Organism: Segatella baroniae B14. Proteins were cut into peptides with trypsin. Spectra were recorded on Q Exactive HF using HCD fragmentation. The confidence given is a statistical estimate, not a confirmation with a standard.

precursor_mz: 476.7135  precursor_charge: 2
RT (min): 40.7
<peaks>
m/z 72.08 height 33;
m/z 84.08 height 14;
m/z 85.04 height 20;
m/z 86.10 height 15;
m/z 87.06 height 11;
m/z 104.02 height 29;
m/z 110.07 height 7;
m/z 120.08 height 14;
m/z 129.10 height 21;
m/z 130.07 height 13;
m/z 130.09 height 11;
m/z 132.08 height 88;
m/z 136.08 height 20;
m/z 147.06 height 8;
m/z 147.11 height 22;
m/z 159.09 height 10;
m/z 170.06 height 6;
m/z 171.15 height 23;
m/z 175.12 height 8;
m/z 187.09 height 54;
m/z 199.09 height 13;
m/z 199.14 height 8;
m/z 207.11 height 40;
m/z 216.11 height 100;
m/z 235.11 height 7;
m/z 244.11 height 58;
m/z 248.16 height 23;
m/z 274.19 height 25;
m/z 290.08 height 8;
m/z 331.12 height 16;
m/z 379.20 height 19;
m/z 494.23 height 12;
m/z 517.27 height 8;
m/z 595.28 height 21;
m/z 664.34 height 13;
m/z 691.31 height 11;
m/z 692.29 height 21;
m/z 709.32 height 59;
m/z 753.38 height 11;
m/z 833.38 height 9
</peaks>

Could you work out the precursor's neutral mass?
M = (m/z − 1.00728) × 2 = 951.412 Da.

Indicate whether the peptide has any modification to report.
Negative.

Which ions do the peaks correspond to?
* 147.11 = y1 +K
* 248.16 = y2 +T
* 379.20 = y3 +M
* 494.23 = y4 +D
* 595.28 = y5 +T
* 709.32 = y6 +N
* 244.11 = b2 +GW
* 129.10 = y1-18
* 130.09 = y1-17
* 691.31 = y6-18
* 692.29 = y6-17
* 216.11 = a2
* 331.12 = internal NTD
* 84.08 = immonium K-17
* 87.06 = immonium N
* 159.09 = immonium W

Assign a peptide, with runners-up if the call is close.
GWNTDMTK (near certain, 99%)

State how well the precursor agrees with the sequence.
Taking 476.7133 as the calculated m/z, the error equals +0.5 ppm.